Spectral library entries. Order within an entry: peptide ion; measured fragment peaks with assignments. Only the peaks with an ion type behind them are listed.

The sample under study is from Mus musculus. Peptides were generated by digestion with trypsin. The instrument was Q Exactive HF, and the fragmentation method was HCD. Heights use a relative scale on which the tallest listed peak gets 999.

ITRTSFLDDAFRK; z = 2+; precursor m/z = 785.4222
m/z 120.0807 | abundance 183 | label imm F
m/z 129.1021 | abundance 186 | label y1-H2O
m/z 130.0862 | abundance 96 | label y1-NH3
m/z 147.1127 | abundance 154 | label y1
m/z 187.1435 | abundance 67 | label a2
m/z 215.1393 | abundance 98 | label b2
m/z 286.1874 | abundance 44 | label y2-NH3
m/z 371.2394 | abundance 144 | label b3
m/z 504.2940 | abundance 41 | label y4-NH3
m/z 521.3183 | abundance 799 | label y4
m/z 636.3452 | abundance 551 | label y5
m/z 712.3699 | abundance 477 | label b12^2
m/z 776.4190 | abundance 592 | label precursor-H2O^2
m/z 776.9121 | abundance 999 | label precursor-NH3^2
m/z 819.4759 | abundance 40 | label b7
m/z 934.4971 | abundance 561 | label b8
m/z 1011.5322 | abundance 59 | label y8
m/z 1049.5254 | abundance 671 | label b9
m/z 1098.5477 | abundance 88 | label y9
m/z 1120.5634 | abundance 86 | label b10
m/z 1199.6024 | abundance 149 | label y10
m/z 1267.6218 | abundance 45 | label b11
Confidence in the match: near certain, 99%

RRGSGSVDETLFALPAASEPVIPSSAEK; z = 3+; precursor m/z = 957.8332
m/z 120.0807 | abundance 47 | label imm F
m/z 129.1026 | abundance 156 | label y1-H2O
m/z 130.0869 | abundance 106 | label y1-NH3
m/z 147.1129 | abundance 204 | label y1
m/z 169.0971 | abundance 49 | label int(PA)
m/z 240.1337 | abundance 57 | label int(PAA)
m/z 258.1448 | abundance 88 | label y2-H2O
m/z 276.1568 | abundance 107 | label y2
m/z 347.1916 | abundance 49 | label y3
m/z 408.2093 | abundance 475 | label b8^2
m/z 434.2244 | abundance 76 | label y4
m/z 456.2077 | abundance 62 | label int(PAASE)
m/z 472.2019 | abundance 96 | label int(PSSAE)
m/z 472.7318 | abundance 129 | label b9^2
m/z 579.7980 | abundance 102 | label b11^2
m/z 600.2960 | abundance 63 | label y6-H2O
m/z 618.3085 | abundance 828 | label y6
m/z 653.3282 | abundance 239 | label b12^2
m/z 680.3339 | abundance 72 | label b13-NH3^2
m/z 688.8494 | abundance 708 | label b13^2
m/z 691.8603 | abundance 146 | label y14^2
m/z 731.3947 | abundance 275 | label y7
m/z 745.3917 | abundance 999 | label b14^2
m/z 793.9075 | abundance 52 | label b15^2
m/z 815.4160 | abundance 137 | label b8
m/z 829.4342 | abundance 115 | label b16^2
m/z 864.9514 | abundance 168 | label b17^2
m/z 927.5133 | abundance 287 | label y9
m/z 951.8347 | abundance 130 | label precursor-H2O^3
m/z 952.1572 | abundance 177 | label precursor-NH3^3
m/z 972.9926 | abundance 333 | label b19^2
m/z 1071.0548 | abundance 290 | label b21^2
m/z 1127.6011 | abundance 563 | label b22^2
m/z 1143.5775 | abundance 107 | label y11
m/z 1214.6110 | abundance 59 | label y12
m/z 1263.1497 | abundance 48 | label b25^2
m/z 1298.6660 | abundance 77 | label b26^2
m/z 1363.1947 | abundance 218 | label b27^2
m/z 1382.7180 | abundance 536 | label y14
m/z 1489.7576 | abundance 49 | label b14
Confidence in the match: near certain, 99%

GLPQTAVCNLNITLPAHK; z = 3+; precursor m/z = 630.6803
m/z 110.0714 | abundance 164 | label imm H
m/z 129.1022 | abundance 138 | label y1-H2O
m/z 143.1178 | abundance 562 | label a2
m/z 147.1125 | abundance 240 | label y1
m/z 171.1130 | abundance 186 | label b2
m/z 284.1719 | abundance 193 | label y2
m/z 306.1563 | abundance 86 | label int(PAH)
m/z 327.1658 | abundance 141 | label int(PQT)
m/z 398.2031 | abundance 167 | label int(PQTA)
m/z 434.2509 | abundance 105 | label y4-H2O
m/z 452.2614 | abundance 999 | label y4
m/z 497.2727 | abundance 258 | label b5
m/z 565.3449 | abundance 241 | label y5
m/z 600.2843 | abundance 106 | label int(PQTAVC)
m/z 666.3929 | abundance 762 | label y6
m/z 779.4767 | abundance 294 | label y7
m/z 876.4904 | abundance 109 | label y8-NH3
m/z 893.5192 | abundance 342 | label y8
Confidence in the match: near certain, 99%

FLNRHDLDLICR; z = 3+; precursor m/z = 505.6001
m/z 110.0717 | abundance 89 | label imm H
m/z 120.0809 | abundance 999 | label imm F
m/z 175.1190 | abundance 65 | label y1
m/z 233.1646 | abundance 225 | label a2
m/z 261.1595 | abundance 48 | label b2
m/z 391.2123 | abundance 82 | label y3
m/z 392.1982 | abundance 214 | label b6^2
m/z 523.2366 | abundance 107 | label int(NRHD)
m/z 619.3203 | abundance 224 | label y5
m/z 627.8211 | abundance 282 | label y10^2
m/z 684.3630 | abundance 240 | label y11^2
m/z 732.4117 | abundance 87 | label y6
m/z 783.3888 | abundance 51 | label b6
m/z 847.4350 | abundance 59 | label y7
Confidence in the match: near certain, 99%